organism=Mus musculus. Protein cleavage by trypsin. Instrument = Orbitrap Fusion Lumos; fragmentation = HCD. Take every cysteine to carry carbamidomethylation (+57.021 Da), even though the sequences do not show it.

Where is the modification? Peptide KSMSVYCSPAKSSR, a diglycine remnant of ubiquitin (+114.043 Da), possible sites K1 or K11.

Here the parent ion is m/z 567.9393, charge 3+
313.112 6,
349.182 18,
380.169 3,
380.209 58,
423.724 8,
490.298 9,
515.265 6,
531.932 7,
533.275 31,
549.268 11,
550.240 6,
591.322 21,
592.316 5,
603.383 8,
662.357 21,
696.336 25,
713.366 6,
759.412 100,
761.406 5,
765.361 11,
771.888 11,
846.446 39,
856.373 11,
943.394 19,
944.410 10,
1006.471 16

site: K11 | peptide: KSMSVYCSPAK(+114.04)SSR. Checked against y6²⁺ at 380.209, y6 at 759.412 and y7 at 846.446: K11 fits, no fit for K1.

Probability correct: 99%
Peak assignments: 349.182 (y3) | 380.209 (y6²⁺) | 423.724 (y7²⁺) | 515.265 (b5-H2O) | 533.275 (b5) | 591.322 (y4) | 662.357 (y5) | 696.336 (b6) | 759.412 (y6) | 846.446 (y7) | 856.373 (b7) | 943.394 (b8) | 1006.471 (y8)